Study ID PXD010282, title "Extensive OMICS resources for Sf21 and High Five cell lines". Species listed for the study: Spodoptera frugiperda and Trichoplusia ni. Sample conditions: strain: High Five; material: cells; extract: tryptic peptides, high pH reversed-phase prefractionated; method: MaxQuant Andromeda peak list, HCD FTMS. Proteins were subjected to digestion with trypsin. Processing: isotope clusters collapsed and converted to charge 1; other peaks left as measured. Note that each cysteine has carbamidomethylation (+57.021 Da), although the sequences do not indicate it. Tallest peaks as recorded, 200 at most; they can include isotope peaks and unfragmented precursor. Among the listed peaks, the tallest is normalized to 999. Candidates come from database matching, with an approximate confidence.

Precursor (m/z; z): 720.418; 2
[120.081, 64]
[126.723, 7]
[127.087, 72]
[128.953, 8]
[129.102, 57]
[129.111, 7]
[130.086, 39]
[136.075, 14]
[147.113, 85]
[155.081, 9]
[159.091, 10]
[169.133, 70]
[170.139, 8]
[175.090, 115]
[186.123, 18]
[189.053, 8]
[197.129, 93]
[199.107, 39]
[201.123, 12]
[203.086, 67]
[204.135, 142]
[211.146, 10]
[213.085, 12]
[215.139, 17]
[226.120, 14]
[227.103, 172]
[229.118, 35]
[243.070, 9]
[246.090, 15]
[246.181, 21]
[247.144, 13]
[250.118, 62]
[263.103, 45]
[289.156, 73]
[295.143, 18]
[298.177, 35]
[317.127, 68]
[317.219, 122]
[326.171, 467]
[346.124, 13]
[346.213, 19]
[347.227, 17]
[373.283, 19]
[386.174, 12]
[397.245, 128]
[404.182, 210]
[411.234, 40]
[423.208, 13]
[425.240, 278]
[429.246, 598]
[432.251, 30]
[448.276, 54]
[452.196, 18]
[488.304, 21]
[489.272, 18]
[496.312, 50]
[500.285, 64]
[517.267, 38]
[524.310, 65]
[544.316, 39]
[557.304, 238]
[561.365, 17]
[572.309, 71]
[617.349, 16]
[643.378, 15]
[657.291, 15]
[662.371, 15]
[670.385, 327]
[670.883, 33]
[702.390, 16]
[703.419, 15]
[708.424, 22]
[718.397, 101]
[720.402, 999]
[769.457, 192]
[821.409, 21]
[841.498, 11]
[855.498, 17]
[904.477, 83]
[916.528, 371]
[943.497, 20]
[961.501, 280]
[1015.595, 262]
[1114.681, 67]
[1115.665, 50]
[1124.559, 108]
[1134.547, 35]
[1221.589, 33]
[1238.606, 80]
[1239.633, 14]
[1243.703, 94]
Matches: {"VPEVVFVLGAPGAGK": "99%"}
Molecular formula: C68H110N16O18
Monoisotopic mass: 1438.8184 Da
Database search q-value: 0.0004
Source protein: UMP-CMP kinase (LOC113505327, A0A7E5WT56)
Protein's organism: Trichoplusia ni
Observed mass: 1438.821 Da
Order not fixed by the main ion series: V1-P2, P11-A13
Fragment matches:
mz,ion
120.081,Imm-F
127.087,int PG-CO
129.102,y1-H2O
130.086,y1-NH3
147.113,y1
155.081,int PG
169.133,a2
186.123,y2-H2O
197.129,b2
199.107,int PE-CO
201.123,int EV-CO
204.135,y2
226.120,int GAP
227.103,int PE
229.118,int EV
247.144,int VF
298.177,a3
326.171,b3
346.213,int VVF
397.245,a4
425.240,b4
429.246,y5
496.312,a5
500.285,y6
524.310,b5
557.304,y7
572.309,int PEVVF
662.371,y14-NH3^2
670.385,y8
769.457,y9
916.528,y10
1015.595,y11
1243.703,y13